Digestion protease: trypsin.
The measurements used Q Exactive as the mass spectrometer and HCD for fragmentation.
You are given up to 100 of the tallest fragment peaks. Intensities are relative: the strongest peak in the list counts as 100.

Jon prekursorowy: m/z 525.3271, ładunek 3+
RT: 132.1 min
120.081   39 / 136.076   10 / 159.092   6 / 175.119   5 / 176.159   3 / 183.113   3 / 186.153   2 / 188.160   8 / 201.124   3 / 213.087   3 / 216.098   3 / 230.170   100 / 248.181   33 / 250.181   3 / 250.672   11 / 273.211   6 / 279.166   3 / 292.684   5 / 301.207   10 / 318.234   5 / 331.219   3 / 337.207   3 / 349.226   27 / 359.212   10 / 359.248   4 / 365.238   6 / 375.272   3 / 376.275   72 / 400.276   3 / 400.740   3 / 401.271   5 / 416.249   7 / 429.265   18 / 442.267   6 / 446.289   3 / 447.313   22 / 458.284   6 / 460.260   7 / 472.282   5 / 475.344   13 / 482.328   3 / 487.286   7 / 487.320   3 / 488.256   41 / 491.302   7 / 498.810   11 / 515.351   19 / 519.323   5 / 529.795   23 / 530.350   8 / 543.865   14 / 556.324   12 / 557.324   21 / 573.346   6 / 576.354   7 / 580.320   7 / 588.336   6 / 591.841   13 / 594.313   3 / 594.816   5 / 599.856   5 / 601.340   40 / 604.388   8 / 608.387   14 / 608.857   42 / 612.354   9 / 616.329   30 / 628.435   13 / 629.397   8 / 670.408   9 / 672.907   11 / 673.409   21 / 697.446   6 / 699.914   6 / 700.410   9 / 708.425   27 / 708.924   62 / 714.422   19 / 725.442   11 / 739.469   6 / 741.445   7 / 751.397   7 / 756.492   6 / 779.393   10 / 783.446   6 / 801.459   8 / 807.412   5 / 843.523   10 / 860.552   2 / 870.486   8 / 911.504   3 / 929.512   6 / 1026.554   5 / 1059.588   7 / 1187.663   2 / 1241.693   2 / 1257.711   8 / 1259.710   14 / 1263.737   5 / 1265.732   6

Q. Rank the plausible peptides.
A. (+229.16)-EELLSQIRK(+229.16)
Assignment confidence: 99%

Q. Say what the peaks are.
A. cleaved tag = 230.170, a1 = 331.219, b1 = 359.212, y1-NH3 = 359.248, y1 = 376.275, LLSQ internal = 442.267, a2 = 460.260, y6++ = 487.320, b2 = 488.256, y2-NH3 = 515.351, precursor-H2O+++ = 519.323, y7++ = 543.865, a3 = 573.346, b8++ = 599.856, b3 = 601.340, y8++ = 608.387, y3-NH3 = 628.435, b4 = 714.422, y4-NH3 = 756.492, b5-H2O = 783.446, b5 = 801.459, y5-NH3 = 843.523, y5 = 860.552, b6-H2O = 911.504, b6 = 929.512

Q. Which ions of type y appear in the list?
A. y1, y5, y6, y7 and y8.

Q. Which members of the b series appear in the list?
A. b1, b2, b3, b4, b5, b6 and b8.